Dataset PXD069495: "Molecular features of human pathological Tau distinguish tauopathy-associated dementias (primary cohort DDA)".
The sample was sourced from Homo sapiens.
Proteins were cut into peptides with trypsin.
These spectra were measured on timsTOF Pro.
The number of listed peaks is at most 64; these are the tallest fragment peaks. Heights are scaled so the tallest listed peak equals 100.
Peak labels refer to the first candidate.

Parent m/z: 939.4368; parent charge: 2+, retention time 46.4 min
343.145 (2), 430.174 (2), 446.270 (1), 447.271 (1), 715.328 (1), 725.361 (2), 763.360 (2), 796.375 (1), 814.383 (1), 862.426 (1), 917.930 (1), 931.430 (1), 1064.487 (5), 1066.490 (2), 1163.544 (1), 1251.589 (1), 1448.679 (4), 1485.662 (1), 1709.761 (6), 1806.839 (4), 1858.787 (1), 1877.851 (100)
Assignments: 446.270 y_4+, 763.360 y_7+, 862.426 y_8+, 1064.487 y_10+, 1163.544 y_11+, 1448.679 y_14+, 1709.761 y_16+, 1806.839 y_17+, 343.145 b_3+, 430.174 b_4+, 814.383 b_8+, 796.375 b_8-H2O+, 1877.851 prec+
Best hit: APC(+71.04)SPTSVSDVDSDALSR
Estimated probability: 99%
Modifications: propionamide on C3
Theoretical neutral mass: 1876.8473 Da
Share of listed intensity explained: 92%
Bonds covered: 9 of 17
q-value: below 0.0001
From protein: Kinase non-catalytic C-lobe domain-containing protein 1 (KNDC1, Q76NI1)
Residues: 1010-1027
Taxon: Homo sapiens
Neutral mass: 1876.859 Da